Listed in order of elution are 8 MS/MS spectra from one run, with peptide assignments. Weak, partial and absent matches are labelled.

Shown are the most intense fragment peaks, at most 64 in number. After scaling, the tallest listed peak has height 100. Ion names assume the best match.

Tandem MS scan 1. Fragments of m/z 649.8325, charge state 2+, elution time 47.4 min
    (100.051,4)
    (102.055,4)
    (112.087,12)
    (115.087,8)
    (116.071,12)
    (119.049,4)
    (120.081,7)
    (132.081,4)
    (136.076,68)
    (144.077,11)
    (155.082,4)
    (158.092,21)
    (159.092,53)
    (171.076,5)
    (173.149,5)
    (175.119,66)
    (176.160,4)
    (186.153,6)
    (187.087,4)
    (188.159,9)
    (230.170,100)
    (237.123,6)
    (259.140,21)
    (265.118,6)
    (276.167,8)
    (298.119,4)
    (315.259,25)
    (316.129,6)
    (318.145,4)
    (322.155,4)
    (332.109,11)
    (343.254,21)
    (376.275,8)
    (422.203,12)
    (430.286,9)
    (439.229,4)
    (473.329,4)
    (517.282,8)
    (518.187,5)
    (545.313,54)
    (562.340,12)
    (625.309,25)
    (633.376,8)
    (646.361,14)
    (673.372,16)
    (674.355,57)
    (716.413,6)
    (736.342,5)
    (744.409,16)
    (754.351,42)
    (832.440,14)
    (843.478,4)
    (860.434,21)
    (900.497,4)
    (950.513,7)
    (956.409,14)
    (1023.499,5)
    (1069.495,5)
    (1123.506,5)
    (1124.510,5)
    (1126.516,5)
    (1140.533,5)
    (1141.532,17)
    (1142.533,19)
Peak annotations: 175.119 [y1 +R] | 276.167 [y2 +T] | 439.229 [y3 +Y] | 625.309 [y4 +W] | 754.351 [y5 +E] | 956.409 [y7 +SD] | 343.254 [b1 +[TMT6plex]-I] | 430.286 [b2 +S] | 545.313 [b3 +D] | 674.355 [b4 +E] | 860.434 [b5 +W] | 1023.499 [b6 +Y] | 158.092 [y1-NH3] | 259.140 [y2-NH3] | 422.203 [y3-NH3] | 736.342 [y5-H2O] | 315.259 [a1] | 646.361 [a4] | 832.440 [a5] | 237.123 [internal YT-CO] | 265.118 [internal YT] | 298.119 [internal EW-H2O] | 316.129 [internal EW] | 332.109 [internal SDE] | 518.187 [internal SDEW] | 102.055 [imm(E)] | 112.087 [imm(R-NH3)] | 136.076 [imm(Y)] | 159.092 [imm(W)] | 230.170 [intact tag]
Suggested sequence: [TMT6plex]-ISDEWYTR
Est. probability: 0.99

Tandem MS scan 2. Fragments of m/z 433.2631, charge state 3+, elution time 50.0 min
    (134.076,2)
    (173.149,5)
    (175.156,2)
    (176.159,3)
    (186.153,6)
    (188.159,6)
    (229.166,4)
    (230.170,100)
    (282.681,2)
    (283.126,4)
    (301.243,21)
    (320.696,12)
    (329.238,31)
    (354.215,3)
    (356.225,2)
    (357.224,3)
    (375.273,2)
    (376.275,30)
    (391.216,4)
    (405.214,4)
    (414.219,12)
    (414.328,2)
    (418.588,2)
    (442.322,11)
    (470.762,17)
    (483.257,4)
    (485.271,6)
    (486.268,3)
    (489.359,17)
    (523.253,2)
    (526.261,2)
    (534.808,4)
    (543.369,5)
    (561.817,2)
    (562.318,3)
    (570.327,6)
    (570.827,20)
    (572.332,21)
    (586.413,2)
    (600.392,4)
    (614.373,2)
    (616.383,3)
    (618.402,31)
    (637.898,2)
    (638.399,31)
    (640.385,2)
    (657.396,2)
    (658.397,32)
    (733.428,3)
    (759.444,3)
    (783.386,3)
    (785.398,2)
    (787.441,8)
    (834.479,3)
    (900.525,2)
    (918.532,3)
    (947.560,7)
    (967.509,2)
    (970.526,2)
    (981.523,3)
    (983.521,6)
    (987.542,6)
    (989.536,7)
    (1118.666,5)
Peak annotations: 376.275 [y1 +K[TMT6plex]] | 489.359 [y2 +L] | 640.385 [y3 +E[Cation:Na]] | 320.696 [y3++] | 485.271 [y6++ +LTD] | 329.238 [b1 +[TMT6plex]-V] | 442.322 [b2 +L] | 543.369 [b3 +T] | 658.397 [b4 +D] | 301.243 [a1] | 414.328 [a2] | 230.170 [intact tag]
Suggested sequence: [TMT6plex]-VLTDELK[TMT6plex], carrying a sodium ion in place of a proton (+21.982 Da) at an undetermined site
Est. probability: 0.90

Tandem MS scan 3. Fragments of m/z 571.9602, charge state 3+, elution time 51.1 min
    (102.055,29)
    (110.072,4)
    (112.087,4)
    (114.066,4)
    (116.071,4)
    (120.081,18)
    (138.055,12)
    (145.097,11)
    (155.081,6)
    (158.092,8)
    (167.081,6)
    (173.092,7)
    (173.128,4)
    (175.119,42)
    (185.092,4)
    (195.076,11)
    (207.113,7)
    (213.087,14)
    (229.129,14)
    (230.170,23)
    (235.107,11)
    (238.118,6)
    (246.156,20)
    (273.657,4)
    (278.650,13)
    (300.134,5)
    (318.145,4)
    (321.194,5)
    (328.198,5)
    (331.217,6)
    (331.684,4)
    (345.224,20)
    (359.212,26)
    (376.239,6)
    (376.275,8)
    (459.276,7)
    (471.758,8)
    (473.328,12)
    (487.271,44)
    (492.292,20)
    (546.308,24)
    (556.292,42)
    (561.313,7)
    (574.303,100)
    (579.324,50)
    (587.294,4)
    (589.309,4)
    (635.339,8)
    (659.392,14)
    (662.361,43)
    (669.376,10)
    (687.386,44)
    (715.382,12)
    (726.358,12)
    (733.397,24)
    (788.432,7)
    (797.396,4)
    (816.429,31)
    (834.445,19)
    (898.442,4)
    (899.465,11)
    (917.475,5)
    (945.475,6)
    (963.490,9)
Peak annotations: 175.119 [y1 +R] | 246.156 [y2 +A] | 345.224 [y3 +V] | 492.292 [y4 +F] | 579.324 [y5 +S] | 726.358 [y6 +M[Oxidation]] | 797.396 [y7 +A] | 898.442 [y8 +T] | 359.212 [b1 +[TMT6plex]-Q[Deamidated]] | 487.271 [b2 +Q] | 574.303 [b3 +S] | 687.386 [b4 +L] | 816.429 [b5 +E] | 917.475 [b6 +T] | 158.092 [y1-NH3] | 229.129 [y2-NH3] | 328.198 [y3-NH3] | 561.313 [y5-H2O] | 662.361 [y6-CH4SO] | 733.397 [y7-CH4SO] | 834.445 [y8-CH4SO] | 963.490 [y9-CH4SO] | 556.292 [b3-H2O] | 669.376 [b4-H2O] | 899.465 [b6-H2O] | 331.217 [a1] | 459.276 [a2] | 546.308 [a3] | 659.392 [a4] | 788.432 [a5] | 145.097 [internal TA-CO] | 155.081 [internal TA-H2O] | 173.092 [internal TA] | 207.113 [internal SF-CO] | 235.107 [internal SF] | 102.055 [imm(E)] | 112.087 [imm(R-NH3)] | 120.081 [imm(F)] | 230.170 [intact tag]
Suggested sequence: [TMT6plex]-Q[Deamidated]QSLETAM[Oxidation]SFVAR
Est. probability: 0.99

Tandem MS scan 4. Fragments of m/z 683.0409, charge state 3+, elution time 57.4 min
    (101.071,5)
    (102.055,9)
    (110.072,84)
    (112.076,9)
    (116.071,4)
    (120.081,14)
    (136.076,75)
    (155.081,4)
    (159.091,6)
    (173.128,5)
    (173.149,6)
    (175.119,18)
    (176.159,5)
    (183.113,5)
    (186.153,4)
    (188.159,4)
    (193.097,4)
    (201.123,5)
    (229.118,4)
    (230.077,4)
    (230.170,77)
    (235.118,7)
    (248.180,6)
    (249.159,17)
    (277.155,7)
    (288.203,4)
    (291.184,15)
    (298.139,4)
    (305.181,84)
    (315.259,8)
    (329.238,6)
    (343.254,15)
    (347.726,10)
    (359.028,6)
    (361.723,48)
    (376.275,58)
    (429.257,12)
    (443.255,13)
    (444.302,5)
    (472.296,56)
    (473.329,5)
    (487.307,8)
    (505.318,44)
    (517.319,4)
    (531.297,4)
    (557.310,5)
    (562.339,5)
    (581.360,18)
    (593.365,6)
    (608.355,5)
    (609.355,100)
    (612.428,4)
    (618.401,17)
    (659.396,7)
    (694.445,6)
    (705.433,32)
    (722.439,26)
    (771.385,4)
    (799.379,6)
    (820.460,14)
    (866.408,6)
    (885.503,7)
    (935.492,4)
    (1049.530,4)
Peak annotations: 376.275 [y1 +K[TMT6plex]] | 505.318 [y2 +E] | 618.401 [y3 +I] | 705.433 [y4 +S] | 820.460 [y5 +N[Deamidated]] | 1049.530 [y7 +N[Deamidated]N] | 343.254 [b1 +[TMT6plex]-L] | 472.296 [b2 +E] | 609.355 [b3 +H] | 305.181 [b3++] | 722.439 [b4 +L] | 361.723 [b4++] | 885.503 [b5 +Y] | 443.255 [b5++] | 557.310 [b7++ +LN[Deamidated]] | 487.307 [y2-H2O] | 315.259 [a1] | 444.302 [a2] | 581.360 [a3] | 694.445 [a4] | 173.128 [internal SI-CO] | 183.113 [internal SI-H2O] | 201.123 [internal SI] | 229.118 [internal LN[Deamidated]] | 230.077 [internal N[Deamidated]N] | 249.159 [internal LY-CO] | 277.155 [internal LY] | 102.055 [imm(E)] | 110.072 [imm(H)] | 136.076 [imm(Y)] | 230.170 [intact tag]
Suggested sequence: [TMT6plex]-LEHLYLN[Deamidated]NN[Deamidated]SIEK[TMT6plex]
Est. probability: 0.50
Competing matches: [TMT6plex]-LEHLYLNN[Deamidated]N[Deamidated]SIEK[TMT6plex], 0.45
These differ only in where the modification sits.

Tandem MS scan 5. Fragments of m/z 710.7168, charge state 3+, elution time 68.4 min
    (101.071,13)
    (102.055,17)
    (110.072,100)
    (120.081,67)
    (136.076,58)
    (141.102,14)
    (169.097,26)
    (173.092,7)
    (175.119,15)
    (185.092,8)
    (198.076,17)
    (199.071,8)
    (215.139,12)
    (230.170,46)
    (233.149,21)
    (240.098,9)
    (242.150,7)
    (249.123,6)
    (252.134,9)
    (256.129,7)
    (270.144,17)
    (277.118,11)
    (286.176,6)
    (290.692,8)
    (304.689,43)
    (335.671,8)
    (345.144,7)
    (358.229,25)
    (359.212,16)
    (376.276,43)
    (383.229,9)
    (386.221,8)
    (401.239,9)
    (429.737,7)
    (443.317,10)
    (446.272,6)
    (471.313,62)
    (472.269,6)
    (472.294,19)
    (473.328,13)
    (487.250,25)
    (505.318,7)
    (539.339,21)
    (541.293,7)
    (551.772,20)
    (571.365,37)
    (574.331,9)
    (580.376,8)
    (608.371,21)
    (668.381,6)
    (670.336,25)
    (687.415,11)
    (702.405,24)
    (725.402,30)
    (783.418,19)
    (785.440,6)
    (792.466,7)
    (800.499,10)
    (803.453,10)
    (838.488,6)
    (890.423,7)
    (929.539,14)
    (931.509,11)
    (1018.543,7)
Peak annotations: 175.119 [y1 +R] | 446.272 [y4 +GLT] | 574.331 [y5 +Q] | 687.415 [y6 +I] | 800.499 [y7 +I] | 929.539 [y8 +E] | 358.229 [b2 +[TMT6plex]-GA] | 471.313 [b3 +L] | 608.371 [b4 +H] | 304.689 [b4++] | 386.221 [b5++ +Y] | 429.737 [b6++ +S] | 487.250 [b7++ +D] | 551.772 [b8++ +E] | 443.317 [a3] | 580.376 [a4] | 101.071 [imm(Q)] | 102.055 [imm(E)] | 110.072 [imm(H)] | 136.076 [imm(Y)] | 230.170 [intact tag]
Suggested sequence: [TMT6plex]-GALHYSDEVEIIQGLTR
Est. probability: 0.99

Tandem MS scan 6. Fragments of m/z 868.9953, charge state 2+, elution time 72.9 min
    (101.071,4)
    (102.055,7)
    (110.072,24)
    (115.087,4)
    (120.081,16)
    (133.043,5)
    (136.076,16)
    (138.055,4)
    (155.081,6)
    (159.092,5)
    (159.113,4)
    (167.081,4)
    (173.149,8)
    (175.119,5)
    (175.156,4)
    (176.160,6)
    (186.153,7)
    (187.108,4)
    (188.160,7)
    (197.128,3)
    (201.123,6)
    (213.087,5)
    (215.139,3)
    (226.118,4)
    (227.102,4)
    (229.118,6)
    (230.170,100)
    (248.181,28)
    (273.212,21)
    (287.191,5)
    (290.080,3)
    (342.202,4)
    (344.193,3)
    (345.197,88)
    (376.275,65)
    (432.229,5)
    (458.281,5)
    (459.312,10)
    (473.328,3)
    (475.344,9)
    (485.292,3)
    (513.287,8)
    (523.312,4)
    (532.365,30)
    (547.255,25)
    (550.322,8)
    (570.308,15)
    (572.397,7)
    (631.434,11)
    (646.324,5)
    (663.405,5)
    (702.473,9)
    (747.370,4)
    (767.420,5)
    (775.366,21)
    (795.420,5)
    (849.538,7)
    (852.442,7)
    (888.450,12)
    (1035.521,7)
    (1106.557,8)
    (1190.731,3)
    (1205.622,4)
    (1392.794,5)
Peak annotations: 376.275 [y1 +K[TMT6plex]] | 475.344 [y2 +V] | 532.365 [y3 +G] | 631.434 [y4 +V] | 702.473 [y5 +A] | 849.538 [y6 +F] | 1190.731 [y9 +VEI] | 1392.794 [y11 +SD] | 345.197 [b1 +[TMT6plex]-N[Deamidated]] | 432.229 [b2 +S] | 547.255 [b3 +D] | 646.324 [b4 +V] | 775.366 [b5 +E] | 888.450 [b6 +I] | 1035.521 [b7 +F] | 1106.557 [b8 +A] | 1205.622 [b9 +V] | 747.370 [a5] | 201.123 [internal VE-CO] | 229.118 [internal VE] | 342.202 [internal VEI] | 102.055 [imm(E)] | 120.081 [imm(F)] | 230.170 [intact tag]
Suggested sequence: [TMT6plex]-N[Deamidated]SDVEIFAVGVK[TMT6plex]
Est. probability: 0.99

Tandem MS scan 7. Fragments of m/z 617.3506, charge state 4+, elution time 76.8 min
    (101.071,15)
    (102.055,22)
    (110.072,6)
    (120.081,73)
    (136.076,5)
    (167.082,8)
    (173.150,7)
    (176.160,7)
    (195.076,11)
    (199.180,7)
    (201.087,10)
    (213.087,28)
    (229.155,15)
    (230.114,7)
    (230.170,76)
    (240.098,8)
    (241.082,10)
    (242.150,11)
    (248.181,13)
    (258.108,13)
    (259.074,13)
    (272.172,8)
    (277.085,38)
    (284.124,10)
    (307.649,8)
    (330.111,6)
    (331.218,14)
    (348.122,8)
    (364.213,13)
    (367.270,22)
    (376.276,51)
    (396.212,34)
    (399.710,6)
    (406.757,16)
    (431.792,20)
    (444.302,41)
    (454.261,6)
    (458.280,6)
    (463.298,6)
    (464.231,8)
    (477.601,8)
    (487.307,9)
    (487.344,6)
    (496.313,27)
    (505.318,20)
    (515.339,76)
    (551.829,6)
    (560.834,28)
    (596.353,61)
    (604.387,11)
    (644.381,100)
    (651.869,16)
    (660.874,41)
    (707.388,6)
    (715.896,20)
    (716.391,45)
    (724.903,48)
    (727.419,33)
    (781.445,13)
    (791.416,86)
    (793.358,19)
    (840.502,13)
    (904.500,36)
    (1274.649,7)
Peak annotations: 376.276 [y1 +K[TMT6plex]] | 367.270 [y2++ +K[TMT6plex]] | 431.792 [y3++ +E] | 496.313 [y4++ +E] | 560.834 [y5++ +E] | 596.353 [y6++ +A] | 660.874 [y7++ +E] | 724.903 [y8++ +Q] | 781.445 [y9++ +L] | 331.218 [b1 +[TMT6plex]-T] | 444.302 [b2 +L] | 515.339 [b3 +A] | 644.381 [b4 +E] | 791.416 [b5 +M[Oxidation]] | 904.500 [b6 +L] | 487.307 [y4-H2O++] | 551.829 [y5-H2O++] | 651.869 [y7-H2O++] | 715.896 [y8-H2O++] | 716.391 [y8-NH3++] | 727.419 [b5-CH4SO] | 840.502 [b6-CH4SO] | 487.344 [a3] | 201.087 [internal AE] | 230.114 [internal QE-CO] | 240.098 [internal QE-H2O] | 242.150 [internal LQ] | 258.108 [internal QE] | 259.074 [internal EM[Oxidation]-H2O] | 277.085 [internal EM[Oxidation]] | 330.111 [internal AEM[Oxidation]-H2O] | 348.122 [internal AEM[Oxidation]] | 101.071 [imm(Q)] | 102.055 [imm(E)] | 230.170 [intact tag]
Suggested sequence: [TMT6plex]-TLAEM[Oxidation]LLQEAEEEK[TMT6plex]K[TMT6plex] as its M+1 isotope
Est. probability: 0.99

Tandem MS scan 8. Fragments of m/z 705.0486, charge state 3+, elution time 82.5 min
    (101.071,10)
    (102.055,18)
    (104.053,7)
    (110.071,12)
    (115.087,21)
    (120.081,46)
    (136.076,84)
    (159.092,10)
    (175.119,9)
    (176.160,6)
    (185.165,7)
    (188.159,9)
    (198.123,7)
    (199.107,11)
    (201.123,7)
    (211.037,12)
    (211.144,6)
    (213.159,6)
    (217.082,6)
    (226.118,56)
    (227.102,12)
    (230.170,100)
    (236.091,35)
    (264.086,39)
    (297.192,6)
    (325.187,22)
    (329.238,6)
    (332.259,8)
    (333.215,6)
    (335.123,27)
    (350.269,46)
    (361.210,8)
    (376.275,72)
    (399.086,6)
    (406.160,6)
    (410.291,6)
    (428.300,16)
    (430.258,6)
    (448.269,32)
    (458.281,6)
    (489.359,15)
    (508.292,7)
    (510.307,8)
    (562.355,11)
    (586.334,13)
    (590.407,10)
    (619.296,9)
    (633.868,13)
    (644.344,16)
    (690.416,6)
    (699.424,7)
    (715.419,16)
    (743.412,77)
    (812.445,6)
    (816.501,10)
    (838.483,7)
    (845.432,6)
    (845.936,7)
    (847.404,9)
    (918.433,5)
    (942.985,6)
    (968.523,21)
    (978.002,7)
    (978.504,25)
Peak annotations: 376.275 [y1 +K[TMT6plex]] | 489.359 [y2 +L] | 590.407 [y3 +T] | 838.483 [y5 +PE[Cation:Na]] | 633.868 [y9++] | 812.445 [y12++ +EVE] | 361.210 [b1 +[TMT6plex]-M] | 619.296 [b3 +EE] | 847.404 [b5 +VE] | 333.215 [a1] | 102.055 [imm(E)] | 104.053 [imm(M)] | 230.170 [intact tag]
Suggested sequence: [TMT6plex]-MEEVEAMLLPETLK[TMT6plex] with a sodium ion in place of a proton (+21.982 Da) (unlocalised)
Est. probability: 0.40

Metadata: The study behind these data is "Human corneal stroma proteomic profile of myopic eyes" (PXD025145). Taxon: Homo sapiens. The sample: run type: fraction series; material: corneal stroma tissue (surgical lenticule); clinical group: myopia; tmt channels: low myopia (3 pools) and high myopia (3 pools); fraction: fraction 5. The peptides come from proteins digested with trypsin. Recorded with HCD fragmentation (instrument: Q Exactive).